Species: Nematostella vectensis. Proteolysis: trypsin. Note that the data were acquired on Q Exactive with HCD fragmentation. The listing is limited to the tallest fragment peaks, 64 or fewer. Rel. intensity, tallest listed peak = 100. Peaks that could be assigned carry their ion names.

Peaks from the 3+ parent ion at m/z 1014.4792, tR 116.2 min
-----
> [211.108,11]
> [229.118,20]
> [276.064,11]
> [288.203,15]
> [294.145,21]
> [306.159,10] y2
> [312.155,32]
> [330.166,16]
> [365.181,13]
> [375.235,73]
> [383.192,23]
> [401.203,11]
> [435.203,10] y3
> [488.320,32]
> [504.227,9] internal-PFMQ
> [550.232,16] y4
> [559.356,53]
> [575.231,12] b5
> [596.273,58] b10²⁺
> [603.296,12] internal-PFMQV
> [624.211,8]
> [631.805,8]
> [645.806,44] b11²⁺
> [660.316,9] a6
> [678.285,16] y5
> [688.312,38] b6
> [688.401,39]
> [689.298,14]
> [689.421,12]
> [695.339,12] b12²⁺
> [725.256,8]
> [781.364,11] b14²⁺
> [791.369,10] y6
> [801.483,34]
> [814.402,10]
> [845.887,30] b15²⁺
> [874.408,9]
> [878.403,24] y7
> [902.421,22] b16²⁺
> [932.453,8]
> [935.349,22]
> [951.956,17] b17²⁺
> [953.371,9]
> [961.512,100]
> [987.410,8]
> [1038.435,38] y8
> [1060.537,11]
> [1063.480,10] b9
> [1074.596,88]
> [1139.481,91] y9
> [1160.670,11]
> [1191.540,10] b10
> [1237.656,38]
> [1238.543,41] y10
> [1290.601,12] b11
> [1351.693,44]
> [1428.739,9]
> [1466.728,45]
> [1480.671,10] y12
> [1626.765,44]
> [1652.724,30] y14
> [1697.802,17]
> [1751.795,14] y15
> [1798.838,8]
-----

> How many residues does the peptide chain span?
26 amino acid residues.

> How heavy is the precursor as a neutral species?
3040.416 Da, i.e. (m/z − 1.00728) × 3.

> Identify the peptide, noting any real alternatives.
GHENHIPFMQVVGDELVTC[+57.0215]SLQDEMR
Estimated probability: 90%
Next best: -

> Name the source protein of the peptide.
Actin-interacting protein 1 (NEMVEDRAFT_v1g164461, A7RZB4), residues 364 to 389.

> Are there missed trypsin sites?
Missed cleavages: none.

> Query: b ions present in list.
b5, b6, b9, b10, b11, b12, b14, b15, b16 and b17.

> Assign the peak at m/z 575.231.
The ion b5 gives the peak at m/z 575.231; it corresponds to the first 5 residues (GHENH), charge 1+.